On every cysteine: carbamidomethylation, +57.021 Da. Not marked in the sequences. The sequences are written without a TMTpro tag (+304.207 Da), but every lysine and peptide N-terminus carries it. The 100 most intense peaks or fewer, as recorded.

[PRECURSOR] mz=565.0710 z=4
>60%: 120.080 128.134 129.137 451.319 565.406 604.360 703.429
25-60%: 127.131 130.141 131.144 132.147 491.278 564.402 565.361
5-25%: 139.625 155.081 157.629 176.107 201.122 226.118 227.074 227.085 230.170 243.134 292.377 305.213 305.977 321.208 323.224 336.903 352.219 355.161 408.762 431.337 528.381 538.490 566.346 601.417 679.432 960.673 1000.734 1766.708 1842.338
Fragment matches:
- 451.319: y1
- 679.432: y3
- 491.278: b2
- 604.360: b3
- 703.429: b4
- 243.134: int. IE
- 120.080: imm F
- 305.213: whole tag
- 127.131: reporter
- 128.134: reporter
- 129.137: reporter
- 130.141: reporter
- 131.144: reporter
- 132.147: reporter
Top hit: ADLVIEAATENFDLK 90%
Chemical formula: C89[13C]14H167N19[15N]4O32
Error: +2.2 ppm
Explained intensity: 65%
Backbone bonds with an ion: 5 of 14
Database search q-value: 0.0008
Residues whose order the peaks leave open: A1-D2, I5-F12, D13-L14

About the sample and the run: Enzymatic digestion was performed using trypsin. Data were collected on Orbitrap Exploris 480. Charge deconvolution was applied to those fragments whose charge was readable.